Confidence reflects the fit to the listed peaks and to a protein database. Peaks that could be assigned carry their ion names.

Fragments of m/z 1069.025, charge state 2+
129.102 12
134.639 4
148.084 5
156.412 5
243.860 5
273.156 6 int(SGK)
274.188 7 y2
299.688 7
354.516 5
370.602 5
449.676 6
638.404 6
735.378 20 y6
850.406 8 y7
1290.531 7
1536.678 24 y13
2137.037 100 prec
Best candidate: LSSGKKEDEVVDDGFQEVR
Probability: 0.60
Close rivals: anything else - 0.40

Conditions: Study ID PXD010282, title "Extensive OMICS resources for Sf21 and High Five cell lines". Species in the dataset: Spodoptera frugiperda and Trichoplusia ni. Recorded for this sample: strain: High Five; material: cells; extract: tryptic peptides, high pH reversed-phase prefractionated; method: MaxQuant Andromeda peak list, HCD FTMS. Protein digestion was performed with trypsin. Multiply charged fragments may be listed at their singly charged m/z, since the data were charge-deconvoluted.